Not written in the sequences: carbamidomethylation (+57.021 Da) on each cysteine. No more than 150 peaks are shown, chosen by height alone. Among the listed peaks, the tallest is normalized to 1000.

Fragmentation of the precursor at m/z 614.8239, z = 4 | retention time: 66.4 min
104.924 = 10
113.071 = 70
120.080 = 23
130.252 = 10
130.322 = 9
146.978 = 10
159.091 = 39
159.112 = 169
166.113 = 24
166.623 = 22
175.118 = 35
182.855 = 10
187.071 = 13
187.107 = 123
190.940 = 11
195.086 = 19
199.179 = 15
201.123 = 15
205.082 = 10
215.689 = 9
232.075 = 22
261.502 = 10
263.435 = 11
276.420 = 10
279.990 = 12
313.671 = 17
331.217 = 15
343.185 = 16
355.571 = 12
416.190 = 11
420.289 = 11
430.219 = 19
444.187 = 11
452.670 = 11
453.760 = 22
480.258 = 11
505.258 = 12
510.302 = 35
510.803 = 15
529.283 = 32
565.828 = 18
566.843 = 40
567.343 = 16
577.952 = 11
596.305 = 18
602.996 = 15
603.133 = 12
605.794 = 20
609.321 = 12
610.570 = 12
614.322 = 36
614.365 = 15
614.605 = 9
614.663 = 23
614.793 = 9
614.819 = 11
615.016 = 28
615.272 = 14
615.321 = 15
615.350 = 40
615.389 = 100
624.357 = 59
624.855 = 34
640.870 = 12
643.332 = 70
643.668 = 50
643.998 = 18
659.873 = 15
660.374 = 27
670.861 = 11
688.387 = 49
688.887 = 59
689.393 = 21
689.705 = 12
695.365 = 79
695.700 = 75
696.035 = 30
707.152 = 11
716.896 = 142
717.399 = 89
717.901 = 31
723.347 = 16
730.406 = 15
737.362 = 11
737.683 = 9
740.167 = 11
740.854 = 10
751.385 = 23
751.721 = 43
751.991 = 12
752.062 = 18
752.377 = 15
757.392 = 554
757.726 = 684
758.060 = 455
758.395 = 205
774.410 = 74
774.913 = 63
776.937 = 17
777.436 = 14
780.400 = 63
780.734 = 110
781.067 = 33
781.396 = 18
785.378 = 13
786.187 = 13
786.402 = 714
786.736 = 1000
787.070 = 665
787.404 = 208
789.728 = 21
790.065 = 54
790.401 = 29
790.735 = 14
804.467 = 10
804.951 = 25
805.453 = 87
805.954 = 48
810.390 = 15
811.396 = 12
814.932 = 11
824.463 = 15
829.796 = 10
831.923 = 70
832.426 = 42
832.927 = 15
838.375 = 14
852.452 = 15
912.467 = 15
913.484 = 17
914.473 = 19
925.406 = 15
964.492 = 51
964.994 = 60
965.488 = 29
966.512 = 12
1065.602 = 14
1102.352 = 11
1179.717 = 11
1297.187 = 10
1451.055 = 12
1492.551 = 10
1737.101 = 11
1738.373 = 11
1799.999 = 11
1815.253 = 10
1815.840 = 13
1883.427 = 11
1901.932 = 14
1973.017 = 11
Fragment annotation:
175.118  y1
331.217  y2
166.113  y2++
453.760  y7++
510.302  y8++
566.843  y9++
624.357  y10++
659.873  y11++
688.387  y12++
716.896  y13++
774.410  y14++
831.923  y15++
964.492  y18++
643.332  y18+++
695.365  y19+++
757.392  y20+++
786.402  y21+++
187.107  b2
529.283  b4
313.671  b5++
159.112  a2
614.819  parent++++
187.071  AD internal
343.185  WR internal
430.219  SWR internal
159.091  imm W
510.803  y8++ isotope
567.343  y9++ isotope
624.855  y10++ isotope
643.668  y18+++ isotope
643.998  y18+++ 2nd isotope
688.887  y12++ isotope
689.393  y12++ 2nd isotope
695.700  y19+++ isotope
696.035  y19+++ 2nd isotope
717.399  y13++ isotope
717.901  y13++ 2nd isotope
757.726  y20+++ isotope
758.060  y20+++ 2nd isotope
758.395  y20+++ 3rd isotope
774.913  y14++ isotope
786.736  y21+++ isotope
787.070  y21+++ 2nd isotope
787.404  y21+++ 3rd isotope
832.426  y15++ isotope
832.927  y15++ 2nd isotope
964.994  y18++ isotope
965.488  y18++ 2nd isotope
Interpretation: VSWRPPADDGGADILGYILERR [0.99]
Modifications: none | Formula: C109H170N32O33 | Precursor error: +2.3 ppm | Intensity explained: 76% | Backbone bonds with an ion: 16 of 21 | Source protein: Titin (TTN, Q8WZ42) | Protein positions: 31174-31195 | Organism: Homo sapiens | Observed mass: 2455.266 Da

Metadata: organism=Homo sapiens. Sample details: clinical group: histologically normal; time: fetal; material: heart; extract: SDS-PAGE gel protein fractionation; method: gel fractionation, LTQ Orbitrap Velos; fraction: 18. Proteolytic enzyme: trypsin. Precursors were fragmented using HCD.